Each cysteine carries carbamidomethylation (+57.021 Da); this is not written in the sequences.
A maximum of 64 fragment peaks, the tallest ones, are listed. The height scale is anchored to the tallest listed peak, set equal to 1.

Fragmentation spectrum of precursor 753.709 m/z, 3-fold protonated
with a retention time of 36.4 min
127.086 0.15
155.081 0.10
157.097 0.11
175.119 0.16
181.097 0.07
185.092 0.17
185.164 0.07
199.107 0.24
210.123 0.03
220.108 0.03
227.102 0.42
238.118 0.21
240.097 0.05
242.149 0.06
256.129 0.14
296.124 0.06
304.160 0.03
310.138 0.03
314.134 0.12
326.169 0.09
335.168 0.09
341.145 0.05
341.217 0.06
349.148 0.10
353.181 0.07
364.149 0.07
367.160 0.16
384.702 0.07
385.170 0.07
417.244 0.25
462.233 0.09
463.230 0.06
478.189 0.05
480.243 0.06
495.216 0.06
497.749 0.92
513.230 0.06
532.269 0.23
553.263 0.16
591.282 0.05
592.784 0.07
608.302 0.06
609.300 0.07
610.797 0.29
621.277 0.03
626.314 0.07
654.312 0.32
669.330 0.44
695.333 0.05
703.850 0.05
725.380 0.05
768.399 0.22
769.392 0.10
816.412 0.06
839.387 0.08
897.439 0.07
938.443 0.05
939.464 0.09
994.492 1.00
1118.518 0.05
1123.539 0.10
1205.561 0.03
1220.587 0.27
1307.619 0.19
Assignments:
mz,ion
175.12,y1
304.16,y2
417.24,y3
532.27,y4
669.33,y5
335.17,y5 2+
768.40,y6
384.70,y6 2+
897.44,y7
994.49,y8
497.75,y8 2+
1123.54,y9
1220.59,y10
610.80,y10 2+
1307.62,y11
654.31,y11 2+
703.85,y12 2+
939.46,y16 2+
553.26,y9-H2O 2+
695.33,y12-NH3 2+
210.12,b2-H2O
127.09,GP-CO internal
155.08,GP internal
157.10,SP-CO internal
181.10,PT-H2O internal
185.09,SP internal
199.11,PT internal
227.10,PE internal
238.12,GPT-H2O internal
242.15,QL internal
256.13,GPT internal
296.12,SPE-H2O internal
314.13,SPE internal
326.17,PEV internal
341.22,QLV internal
385.17,GPTE internal
463.23,PEVH internal
495.22,HDIE internal
Assignment: (ac)-GKGPTEQLVSPEPEVHDIER [0.98]
PTMs: acetylation on the N-terminus
Share of listed intensity explained: 81%
Protein's organism: Homo sapiens
Neutral mass: 2258.105 Da
Stretches of unproven order: G1-P4, T5-L8

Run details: Taxonomy: Homo sapiens. The technique used to fragment the peptides was HCD.